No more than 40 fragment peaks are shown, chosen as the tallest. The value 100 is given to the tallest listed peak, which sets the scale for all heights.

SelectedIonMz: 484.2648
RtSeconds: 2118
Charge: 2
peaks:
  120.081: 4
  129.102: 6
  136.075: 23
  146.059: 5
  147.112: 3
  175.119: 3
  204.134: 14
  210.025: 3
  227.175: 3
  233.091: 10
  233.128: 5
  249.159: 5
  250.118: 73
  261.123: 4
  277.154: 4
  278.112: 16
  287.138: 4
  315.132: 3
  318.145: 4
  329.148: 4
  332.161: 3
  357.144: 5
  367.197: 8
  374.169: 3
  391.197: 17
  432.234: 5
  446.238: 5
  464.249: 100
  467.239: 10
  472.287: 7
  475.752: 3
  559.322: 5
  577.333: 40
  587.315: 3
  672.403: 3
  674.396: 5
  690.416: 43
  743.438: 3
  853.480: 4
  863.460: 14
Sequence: NYLLPYGK 99%
Chemical formula: C47H70N10O12; Calculated mass: 966.5175 Da; Precursor error: -2.5 ppm; Matched intensity: 80%; Bonds covered: 7 of 7; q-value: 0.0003; Neutral mass: 966.515 Da
Fragment matches: 147.112 = y1 | 204.134 = y2 | 367.197 = y3 | 464.249 = y4 | 577.333 = y5 | 690.416 = y6 | 853.480 = y7 | 278.112 = b2 | 391.197 = b3 | 129.102 = y1-H2O | 446.238 = y4-H2O | 374.169 = b3-NH3 | 250.118 = a2 | 475.752 = prec-NH3++ | 227.175 = int. LL | 233.128 = int. PY-CO | 249.159 = int. YL-CO | 261.123 = int. PY | 277.154 = int. YL | 318.145 = int. PYG | 136.075 = imm. Y

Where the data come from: Protease used: trypsin. Instrument: LTQ Orbitrap Elite, HCD.